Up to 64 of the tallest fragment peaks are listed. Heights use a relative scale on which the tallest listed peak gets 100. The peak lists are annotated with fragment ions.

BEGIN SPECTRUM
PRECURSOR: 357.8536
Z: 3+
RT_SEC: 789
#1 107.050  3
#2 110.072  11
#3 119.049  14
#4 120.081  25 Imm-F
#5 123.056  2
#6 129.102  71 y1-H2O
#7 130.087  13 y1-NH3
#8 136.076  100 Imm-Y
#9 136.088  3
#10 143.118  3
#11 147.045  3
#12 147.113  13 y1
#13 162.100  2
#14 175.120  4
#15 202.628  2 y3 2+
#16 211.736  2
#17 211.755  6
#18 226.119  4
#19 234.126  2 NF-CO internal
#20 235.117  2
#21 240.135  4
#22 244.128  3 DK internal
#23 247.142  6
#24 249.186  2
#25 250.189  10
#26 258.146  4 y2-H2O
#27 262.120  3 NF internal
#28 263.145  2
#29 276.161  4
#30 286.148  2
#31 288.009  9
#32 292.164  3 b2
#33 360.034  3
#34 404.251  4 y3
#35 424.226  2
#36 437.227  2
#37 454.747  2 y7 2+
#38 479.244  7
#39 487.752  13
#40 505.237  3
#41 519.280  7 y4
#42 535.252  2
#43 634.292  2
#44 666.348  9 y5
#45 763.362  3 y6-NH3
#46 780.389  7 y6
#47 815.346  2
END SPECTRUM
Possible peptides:
1) YKNFDKEK, 0.99
Chemical formula: C49H74N12O15
Theoretical neutral mass: 1070.5397 Da
Mass error: -0.6 ppm
Cleavages seen: 6 of 7
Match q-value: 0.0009
Protein match: 4-hydroxybutyrate CoA transferase (cat2, Q185L2)
Protein positions: 256-263
Protein's organism: Clostridioides difficile
Residues the ladder does not order: K6-E7

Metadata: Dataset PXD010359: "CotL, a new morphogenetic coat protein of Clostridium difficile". The specimen is from Clostridioides difficile 630. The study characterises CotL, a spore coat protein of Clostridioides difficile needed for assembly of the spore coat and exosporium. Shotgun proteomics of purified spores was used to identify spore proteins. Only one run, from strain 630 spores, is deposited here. The sample: strain: 630; material: spores; extract: total spore proteins, urea 8 M. Digest: trypsin. For these measurements the instrument was Q Exactive HF and fragmentation was done by HCD.